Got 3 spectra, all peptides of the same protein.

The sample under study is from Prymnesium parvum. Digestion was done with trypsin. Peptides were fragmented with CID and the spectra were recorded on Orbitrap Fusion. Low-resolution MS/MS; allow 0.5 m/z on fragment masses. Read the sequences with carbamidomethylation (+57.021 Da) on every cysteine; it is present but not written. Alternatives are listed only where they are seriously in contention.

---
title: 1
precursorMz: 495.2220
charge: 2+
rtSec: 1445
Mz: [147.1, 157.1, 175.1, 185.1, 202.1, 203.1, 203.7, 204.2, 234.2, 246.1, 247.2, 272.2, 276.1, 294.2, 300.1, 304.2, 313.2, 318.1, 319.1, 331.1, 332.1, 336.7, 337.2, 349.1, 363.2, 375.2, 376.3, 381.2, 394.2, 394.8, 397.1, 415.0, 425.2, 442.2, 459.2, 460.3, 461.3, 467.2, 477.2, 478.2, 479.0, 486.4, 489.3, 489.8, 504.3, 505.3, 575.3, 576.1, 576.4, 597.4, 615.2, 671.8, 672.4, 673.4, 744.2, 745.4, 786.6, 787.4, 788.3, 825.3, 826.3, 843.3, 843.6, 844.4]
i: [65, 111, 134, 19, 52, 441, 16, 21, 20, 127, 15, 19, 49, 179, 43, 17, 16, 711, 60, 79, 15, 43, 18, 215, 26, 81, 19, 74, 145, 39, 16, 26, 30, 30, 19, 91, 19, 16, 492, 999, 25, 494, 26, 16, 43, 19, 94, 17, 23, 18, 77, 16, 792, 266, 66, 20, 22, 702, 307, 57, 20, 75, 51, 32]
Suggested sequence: SDDPAEEVK (confidence 99%)
Peak labels:
ion	m/z
y1	147.1
a2	175.1
b2	203.1
y2	246.1
b3-H2O	300.1
b3	318.1
y6 2+	336.7
y3	375.2
y3 M+1	376.3
y7 2+	394.2
b4	415.0
parent-H2O 2+	486.4
y4	504.3
y4 M+1	505.3
y5	575.3
y5 M+1	576.1
b6	615.2
y6	672.4
y6 M+1	673.4
b7	744.2
b7 M+1	745.4
y7	787.4
y7 M+1	788.3
b8-H2O	825.3
b8-H2O M+1	826.3
b8	843.3

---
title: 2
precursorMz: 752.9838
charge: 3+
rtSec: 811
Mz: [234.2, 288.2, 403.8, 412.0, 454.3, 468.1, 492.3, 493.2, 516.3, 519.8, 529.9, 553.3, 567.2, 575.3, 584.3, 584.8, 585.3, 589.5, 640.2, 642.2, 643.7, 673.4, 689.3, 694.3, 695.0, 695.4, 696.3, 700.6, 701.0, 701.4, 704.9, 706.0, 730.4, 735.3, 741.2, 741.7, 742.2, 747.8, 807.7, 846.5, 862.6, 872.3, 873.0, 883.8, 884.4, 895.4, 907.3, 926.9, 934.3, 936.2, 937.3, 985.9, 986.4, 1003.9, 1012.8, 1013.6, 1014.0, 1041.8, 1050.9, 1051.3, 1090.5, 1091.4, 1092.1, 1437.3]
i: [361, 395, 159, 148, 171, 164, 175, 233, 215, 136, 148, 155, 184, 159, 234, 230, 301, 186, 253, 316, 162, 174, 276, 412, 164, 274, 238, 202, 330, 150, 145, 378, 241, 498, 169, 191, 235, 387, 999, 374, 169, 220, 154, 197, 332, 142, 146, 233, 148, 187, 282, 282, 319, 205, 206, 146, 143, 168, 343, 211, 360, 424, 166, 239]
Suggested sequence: SAEVEKSDEDSEEKSDEESK (confidence 99%)
Peak labels:
ion	m/z
y2	234.2
b3	288.2
y7 2+	412.0
y4	492.3
b5	516.3
y10 2+	584.3
b11 2+ or b16 3+	589.5
y11 2+	642.2
y6	694.3
y18 3+	700.6
y14 2+	807.7
b8	846.5
b16 2+	883.8
y16 2+	936.2
y17 2+	985.9
b18 2+	1012.8
b10	1090.5

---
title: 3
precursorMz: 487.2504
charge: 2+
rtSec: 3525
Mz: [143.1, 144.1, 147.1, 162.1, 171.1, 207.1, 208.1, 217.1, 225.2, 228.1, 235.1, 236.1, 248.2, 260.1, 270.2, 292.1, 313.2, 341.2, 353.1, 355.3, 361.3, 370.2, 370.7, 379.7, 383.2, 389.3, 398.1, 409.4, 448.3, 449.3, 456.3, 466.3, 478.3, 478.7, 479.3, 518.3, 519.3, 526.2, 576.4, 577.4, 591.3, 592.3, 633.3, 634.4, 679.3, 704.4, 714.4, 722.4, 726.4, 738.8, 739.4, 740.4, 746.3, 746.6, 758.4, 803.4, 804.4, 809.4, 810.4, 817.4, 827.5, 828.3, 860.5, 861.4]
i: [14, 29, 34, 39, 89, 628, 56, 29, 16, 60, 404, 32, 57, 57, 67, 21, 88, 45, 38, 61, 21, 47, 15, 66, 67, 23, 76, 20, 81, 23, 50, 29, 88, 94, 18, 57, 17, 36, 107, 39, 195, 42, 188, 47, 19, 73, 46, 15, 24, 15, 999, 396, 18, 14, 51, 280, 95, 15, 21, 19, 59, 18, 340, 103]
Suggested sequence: SFYQSLTK (confidence 99%)
Peak labels:
ion	m/z
y1	147.1
a2	207.1
b2-H2O	217.1
b2	235.1
y2	248.2
y3	361.3
b3	398.1
y4	448.3
y4 M+1	449.3
parent-H2O 2+	478.3
b4	526.2
y5	576.4
y5 M+1	577.4
b6	726.4
y6	739.4
y6 M+1	740.4
b7-H2O	809.4
b7-NH3	810.4
b7	827.5
b7 M+1	828.3

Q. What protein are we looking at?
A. Histidine kinase/HSP90-like ATPase domain-containing protein (AB1Y20_016656, A0AB34ICA3).

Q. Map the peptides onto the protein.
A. SDDPAEEVK (36-44), SFYQSLTK (334-341), SAEVEKSDEDSEEKSDEESK (469-488).

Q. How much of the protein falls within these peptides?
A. Residue count: 37 covered of 789 total (5%).